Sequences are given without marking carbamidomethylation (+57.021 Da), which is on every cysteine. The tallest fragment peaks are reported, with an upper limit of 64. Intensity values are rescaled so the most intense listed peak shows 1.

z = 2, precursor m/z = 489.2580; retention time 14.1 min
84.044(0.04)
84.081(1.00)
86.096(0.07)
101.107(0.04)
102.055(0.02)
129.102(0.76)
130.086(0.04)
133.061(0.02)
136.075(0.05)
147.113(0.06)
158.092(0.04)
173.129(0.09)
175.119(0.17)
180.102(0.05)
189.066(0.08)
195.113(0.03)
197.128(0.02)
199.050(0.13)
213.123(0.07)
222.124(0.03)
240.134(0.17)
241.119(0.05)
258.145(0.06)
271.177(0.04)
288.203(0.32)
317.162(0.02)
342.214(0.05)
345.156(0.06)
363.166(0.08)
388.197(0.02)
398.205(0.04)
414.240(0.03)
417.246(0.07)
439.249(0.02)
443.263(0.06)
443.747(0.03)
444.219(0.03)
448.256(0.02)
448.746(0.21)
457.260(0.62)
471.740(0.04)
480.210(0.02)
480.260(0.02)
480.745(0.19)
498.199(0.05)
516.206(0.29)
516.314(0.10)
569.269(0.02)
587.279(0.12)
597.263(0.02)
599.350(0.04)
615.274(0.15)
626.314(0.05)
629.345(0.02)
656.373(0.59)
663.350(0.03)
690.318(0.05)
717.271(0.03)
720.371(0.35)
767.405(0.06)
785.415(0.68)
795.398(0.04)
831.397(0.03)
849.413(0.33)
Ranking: {"KEGM[+15.9949]VELR": 0.99}
Modified residues: oxidation on M4; Chemical formula: C40H72N12O14S; Precursor mass error: +0.3 ppm; Backbone bonds with an ion: 7 of 7; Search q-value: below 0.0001; Organism: Pisum sativum; Measured neutral mass: 976.501 Da; Order not shown by the fragments: none
Explained peaks:
- 175.12: y1+ +R
- 288.20: y2+ +L
- 417.25: y3+ +E
- 516.31: y4+ +V
- 663.35: y5+ +M[+15.9949]
- 720.37: y6+ +G
- 849.41: y7+ +E
- 258.15: b2+ +KE
- 690.32: b6+
- 158.09: y1-NH3+
- 271.18: y2-NH3+
- 599.35: y5-CH4SO+
- 656.37: y6-CH4SO+
- 785.42: y7-CH4SO+
- 831.40: y7-H2O+
- 240.13: b2-H2O+
- 241.12: b2-NH3+
- 398.21: b4-CH4SO+
- 626.31: b6-CH4SO+
- 101.11: a1+
- 457.26: precursor-CH4SO++
- 480.75: precursor-NH3++
- 84.04: immonium E-H2O
- 84.08: immonium K-NH3
- 86.10: immonium L/I
- 102.06: immonium E

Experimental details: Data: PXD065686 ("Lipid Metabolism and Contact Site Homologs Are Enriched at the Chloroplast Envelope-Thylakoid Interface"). The sample originates from Lathyrus oleraceus. Sample conditions: material: chloroplast membrane fraction; extract: sucrose gradient membrane fraction, in-gel tryptic digest. Cleavage enzyme: trypsin. The mass spectrometer used for acquisition was Orbitrap Eclipse.